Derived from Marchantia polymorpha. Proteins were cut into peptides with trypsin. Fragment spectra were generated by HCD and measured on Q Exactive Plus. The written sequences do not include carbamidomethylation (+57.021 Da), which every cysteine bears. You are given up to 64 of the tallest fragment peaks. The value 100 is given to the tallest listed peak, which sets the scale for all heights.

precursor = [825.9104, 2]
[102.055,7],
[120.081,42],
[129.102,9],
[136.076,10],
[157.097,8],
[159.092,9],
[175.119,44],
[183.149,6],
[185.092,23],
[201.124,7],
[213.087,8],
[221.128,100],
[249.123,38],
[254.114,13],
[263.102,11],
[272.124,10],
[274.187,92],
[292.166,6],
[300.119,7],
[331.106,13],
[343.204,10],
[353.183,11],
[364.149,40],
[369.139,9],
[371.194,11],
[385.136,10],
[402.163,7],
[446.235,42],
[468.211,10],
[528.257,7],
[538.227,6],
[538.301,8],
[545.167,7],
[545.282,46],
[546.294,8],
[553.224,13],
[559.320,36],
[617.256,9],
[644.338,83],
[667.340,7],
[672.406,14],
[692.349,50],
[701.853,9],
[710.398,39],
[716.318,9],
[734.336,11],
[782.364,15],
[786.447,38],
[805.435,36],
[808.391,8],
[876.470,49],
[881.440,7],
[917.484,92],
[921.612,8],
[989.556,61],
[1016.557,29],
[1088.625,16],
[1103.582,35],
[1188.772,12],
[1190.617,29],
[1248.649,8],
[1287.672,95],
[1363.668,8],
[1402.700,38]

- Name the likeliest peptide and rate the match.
  TFDPSSVMNLIGDVR (near certain, 99%)

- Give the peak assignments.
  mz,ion
221.128,a2
1287.672,y12
274.187,y2
917.484,y8
644.338,y12 2+
175.119,y1
120.081,immonium F
446.235,y4
364.149,b3
1402.700,y13
786.447,y7
249.123,b2
559.320,y5
1103.582,y10
1190.617,y11
1016.557,y9
185.092,int PS
672.406,y6
254.114,int PSS-H2O
263.102,int FD
371.194,int PSSV
734.336,b7
272.124,int PSS
617.256,b6-H2O
716.318,b7-H2O
701.853,y13 2+
213.087,int DP
157.097,int PS-CO
300.119,int DPS

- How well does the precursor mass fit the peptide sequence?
  The calculated m/z is 825.9114, so the error is -1.2 ppm.

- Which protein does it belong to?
  ribose-phosphate diphosphokinase (AXG93_3884s1100, A0A176WBV3), residues 320 to 334 (not unique: other genes encoding it, 1).

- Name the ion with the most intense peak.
  For m/z 221.128, the assignment is a2: the first 2 residues (TF), charge 1+, minus CO.